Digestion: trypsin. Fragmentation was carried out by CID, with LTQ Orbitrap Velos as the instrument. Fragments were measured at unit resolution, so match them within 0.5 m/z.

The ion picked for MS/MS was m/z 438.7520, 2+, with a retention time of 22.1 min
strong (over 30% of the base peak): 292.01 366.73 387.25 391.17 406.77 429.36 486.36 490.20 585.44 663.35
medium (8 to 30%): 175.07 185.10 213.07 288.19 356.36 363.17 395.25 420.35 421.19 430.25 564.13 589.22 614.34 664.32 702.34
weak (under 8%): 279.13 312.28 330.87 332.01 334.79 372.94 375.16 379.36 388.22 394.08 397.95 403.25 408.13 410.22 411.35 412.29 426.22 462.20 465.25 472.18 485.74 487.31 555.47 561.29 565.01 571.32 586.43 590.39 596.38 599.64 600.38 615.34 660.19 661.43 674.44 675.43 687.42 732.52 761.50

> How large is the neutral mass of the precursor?
Computed: 875.489 Da. Method: (m/z − 1.00728) × 2.

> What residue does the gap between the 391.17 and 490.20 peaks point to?
It works out to 99.03, which fits valine (V) (residue mass 99.07).

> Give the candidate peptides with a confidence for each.
SGM[Oxidation]VVVIR (99%)

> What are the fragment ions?
175.07 y1; 288.19 y2; 292.01 b3; 363.17 a4; 366.73 y6²⁺; 387.25 y3; 388.22 y3 13C; 391.17 b4; 395.25 y7²⁺; 462.20 a5; 472.18 b5-H2O; 486.36 y4; 487.31 y4 13C; 490.20 b5; 561.29 a6; 571.32 b6-H2O; 585.44 y5; 586.43 y5 13C; 589.22 b6; 590.39 b6 13C; 702.34 b7; 732.52 y6

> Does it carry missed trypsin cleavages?
The peptide contains none.

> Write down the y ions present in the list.
y1, y2, y3, y4, y5, y6 and y7.

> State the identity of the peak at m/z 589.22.
The peak at m/z 589.22 is the ion b6, which here means the first 6 residues (SGMVVV), charge 1+.